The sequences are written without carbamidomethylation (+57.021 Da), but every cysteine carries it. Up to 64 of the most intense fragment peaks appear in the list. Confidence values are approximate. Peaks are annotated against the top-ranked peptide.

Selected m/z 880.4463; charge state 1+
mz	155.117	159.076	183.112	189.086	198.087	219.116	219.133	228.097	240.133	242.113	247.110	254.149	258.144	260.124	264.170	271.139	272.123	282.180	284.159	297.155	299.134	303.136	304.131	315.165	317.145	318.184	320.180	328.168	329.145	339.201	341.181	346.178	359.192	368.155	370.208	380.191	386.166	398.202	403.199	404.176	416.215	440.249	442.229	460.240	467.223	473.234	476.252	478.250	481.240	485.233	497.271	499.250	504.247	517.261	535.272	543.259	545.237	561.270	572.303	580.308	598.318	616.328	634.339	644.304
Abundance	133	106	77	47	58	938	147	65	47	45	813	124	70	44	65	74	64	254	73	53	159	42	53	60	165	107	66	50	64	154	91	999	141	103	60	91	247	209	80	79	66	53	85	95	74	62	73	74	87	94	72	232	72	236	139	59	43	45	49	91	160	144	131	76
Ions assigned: {"219.133": "y2", "320.180": "y3", "478.250": "y5", "535.272": "y6", "634.339": "y7", "247.110": "b2", "346.178": "b3", "403.199": "b4", "504.247": "b5", "561.270": "b6", "359.192": "y4-H2O", "460.240": "y5-H2O", "517.261": "y6-H2O", "616.328": "y7-H2O", "183.112": "b2-CH4SO", "282.180": "b3-CH4SO", "339.201": "b4-CH4SO", "440.249": "b5-CH4SO", "497.271": "b6-CH4SO", "543.259": "b6-H2O", "598.318": "b7-CH4SO", "644.304": "b7-H2O", "219.116": "a2", "318.184": "a3", "476.252": "a5", "159.076": "int. GT", "189.086": "int. TS", "240.133": "int. VGT-H2O", "242.113": "int. TGT-H2O", "258.144": "int. VGT", "260.124": "int. TGT", "315.165": "int. VGTG", "317.145": "int. GTGT"}
Best hit: M(+15.99)VVGTGTSL, probability 99%
Formula: C36H65N9O14S
Mass error: +2.1 ppm
Bonds covered: 6 of 8
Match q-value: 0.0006
Protein: Dolichyl-diphosphooligosaccharide--protein glycosyltransferase subunit KCP2 (KRTCAP2, Q8N6L1)
Precursor neutral mass: 879.439 Da
Order taken from the database: M1-V2, S8-L9

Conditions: Recorded for this sample: organism: Homo sapiens infected with Mycobacterium bovis BCG; strain: THP-1; material: macrophage-like cells (PMA-differentiated); treatment: infection with BCG-GFP; extract: HLA class I-bound peptides (W6/32 immunoprecipitation); fraction: pooled even HPLC fractions. Measurement was carried out with no protease digestion. What were the spectra measured on? Orbitrap Fusion Lumos.